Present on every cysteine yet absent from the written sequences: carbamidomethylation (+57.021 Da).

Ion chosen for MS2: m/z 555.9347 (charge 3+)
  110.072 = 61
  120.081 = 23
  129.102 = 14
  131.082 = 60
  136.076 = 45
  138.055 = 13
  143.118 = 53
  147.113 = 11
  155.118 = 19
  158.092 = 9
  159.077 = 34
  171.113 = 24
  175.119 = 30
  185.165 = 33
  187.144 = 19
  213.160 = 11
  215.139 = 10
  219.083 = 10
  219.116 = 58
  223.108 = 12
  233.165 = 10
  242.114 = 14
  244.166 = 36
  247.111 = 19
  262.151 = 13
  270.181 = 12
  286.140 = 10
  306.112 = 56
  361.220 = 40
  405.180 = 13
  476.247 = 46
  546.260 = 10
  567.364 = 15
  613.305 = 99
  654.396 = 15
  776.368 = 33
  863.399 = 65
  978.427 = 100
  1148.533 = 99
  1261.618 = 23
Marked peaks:
| m/z | ion |
|---|---|
| 175.119 | y1 |
| 262.151 | y2 |
| 361.220 | y3 |
| 476.247 | y4 |
| 613.305 | y5 |
| 776.368 | y6 |
| 863.399 | y7 |
| 978.427 | y8 |
| 546.260 | y9 2+ |
| 1148.533 | y10 |
| 1261.618 | y11 |
| 159.077 | b2 |
| 306.112 | b3 |
| 405.180 | b4 |
| 158.092 | y1-NH3 |
| 242.114 | b3-CH4SO |
| 131.082 | a2 |
| 143.118 | int. IG-CO |
| 171.113 | int. IG |
| 185.165 | int. VI-CO |
| 213.160 | int. VI |
| 219.116 | int. M[+15.9949]V-CO |
| 247.111 | int. M[+15.9949]V |
| 270.181 | int. VIG |
| 286.140 | int. GID |
| 110.072 | imm(H) |
| 136.076 | imm(Y) |
First choice: SAM[+15.9949]VIGIDSYHDVSR
Confidence: confident
Molecular formula: C70H112N20O25S; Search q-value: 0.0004; Measured neutral mass: 1664.782 Da; Order not fixed by the main ion series: S1-A2

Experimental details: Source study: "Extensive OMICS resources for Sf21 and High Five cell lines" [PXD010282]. The study covers Spodoptera frugiperda and Trichoplusia ni. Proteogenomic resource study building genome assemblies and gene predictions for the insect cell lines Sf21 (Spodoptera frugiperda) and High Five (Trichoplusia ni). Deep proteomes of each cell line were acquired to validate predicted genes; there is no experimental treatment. The sample: strain: Sf21; material: cells; extract: tryptic peptides, high pH reversed-phase prefractionated; method: MaxQuant Andromeda peak list, HCD FTMS. Protease for the digest: trypsin. Multiply charged fragments may be listed at their singly charged m/z, since the data were charge-deconvoluted.